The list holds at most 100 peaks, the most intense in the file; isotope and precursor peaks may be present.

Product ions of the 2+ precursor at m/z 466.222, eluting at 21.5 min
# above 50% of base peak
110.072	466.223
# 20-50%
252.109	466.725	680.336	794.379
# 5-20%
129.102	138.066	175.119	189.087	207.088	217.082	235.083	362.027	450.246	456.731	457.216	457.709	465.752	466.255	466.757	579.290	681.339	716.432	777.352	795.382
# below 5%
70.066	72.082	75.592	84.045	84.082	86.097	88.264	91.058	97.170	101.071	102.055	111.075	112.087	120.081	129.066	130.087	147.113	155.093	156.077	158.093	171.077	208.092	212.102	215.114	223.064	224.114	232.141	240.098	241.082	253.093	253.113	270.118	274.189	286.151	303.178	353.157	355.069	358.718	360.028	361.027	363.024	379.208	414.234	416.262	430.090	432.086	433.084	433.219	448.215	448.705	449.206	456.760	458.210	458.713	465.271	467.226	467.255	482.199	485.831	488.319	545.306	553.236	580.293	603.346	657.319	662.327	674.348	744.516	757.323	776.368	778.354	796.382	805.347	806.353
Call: HNTEAFGR (confidence 99%)
Modifications: none
Molecular formula: C39H58N14O13
Matched intensity: 73%
Backbone bonds with an ion: 7 of 7
Source protein: UDP-glucose:glycoprotein glucosyltransferase (Uggt, Q09332)
Protein's organism: Drosophila melanogaster
Residues the ladder does not order: none
Peaks accounted for: 84.045 imm(E-H2O), 102.055 imm(E), 110.072 imm(H), 111.075 imm(H) isotope, 112.087 imm(R-NH3), 120.081 imm(F), 158.093 y1-NH3+, 175.119 y1+, 215.114 y2-NH3+, 224.114 a2+, 232.141 y2+, 235.083 b2-NH3+, 252.109 b2+, 253.113 b2+ isotope, 353.157 b3+, 379.208 y3+, 433.219 y4-NH3+, 449.206 internal TEAF, 450.246 y4+, 457.216 precursor-H2O++, 457.709 precursor-NH3++, 458.210 precursor-NH3++ isotope, 458.713 precursor-NH3++ 2nd isotope, 466.223 precursor++, 466.725 precursor++ isotope, 467.226 precursor++ 2nd isotope, 482.199 b4+, 553.236 b5+, 579.290 y5+, 580.293 y5+ isotope, 662.327 y6-H2O+, 680.336 y6+, 681.339 y6+ isotope, 757.323 b7+, 776.368 y7-H2O+, 777.352 y7-NH3+, 778.354 y7-NH3+ isotope, 794.379 y7+, 795.382 y7+ isotope, 796.382 y7+ 2nd isotope

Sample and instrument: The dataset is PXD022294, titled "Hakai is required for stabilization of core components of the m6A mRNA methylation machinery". Organism(s): Drosophila melanogaster. Sample conditions: strain: S2R+; material: cells; genotype: control knockdown (lacZ dsRNA). The proteins were cleaved with trypsin. The fragmentation method was HCD, and the measurements were made on Q Exactive Plus.